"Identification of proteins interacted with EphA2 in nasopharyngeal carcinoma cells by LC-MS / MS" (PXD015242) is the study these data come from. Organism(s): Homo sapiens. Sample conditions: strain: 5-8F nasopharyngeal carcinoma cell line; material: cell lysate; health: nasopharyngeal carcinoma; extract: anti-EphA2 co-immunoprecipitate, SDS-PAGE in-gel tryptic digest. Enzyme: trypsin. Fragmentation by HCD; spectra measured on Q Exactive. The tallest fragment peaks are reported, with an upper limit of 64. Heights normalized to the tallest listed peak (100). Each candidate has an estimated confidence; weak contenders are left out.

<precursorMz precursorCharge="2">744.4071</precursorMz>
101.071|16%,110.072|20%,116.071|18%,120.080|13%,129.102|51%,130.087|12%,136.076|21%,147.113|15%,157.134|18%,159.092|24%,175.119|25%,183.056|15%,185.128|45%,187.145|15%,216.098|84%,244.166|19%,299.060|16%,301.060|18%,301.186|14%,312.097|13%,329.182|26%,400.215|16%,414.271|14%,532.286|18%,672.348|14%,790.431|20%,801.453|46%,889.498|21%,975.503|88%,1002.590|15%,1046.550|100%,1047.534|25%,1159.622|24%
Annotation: 157.134: int. AL-CO | 175.119: y1 | 185.128: int. AL | 216.098: b3 | 301.186: a4 | 329.182: b4 | 532.286: y5 | 801.453: y8 | 975.503: y9 | 1046.550: y10 | 1159.622: y11
Possible sequences:
  SGALLAC[+71.0371]GIVNSGVR, probability 90%
Chemical formula: C62H110N20O20S
Calculated mass: 1486.7926 Da
Bond coverage: 7 of 14
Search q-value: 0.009
Residues the ladder does not order: S1-A3, G8-V10, N11-V14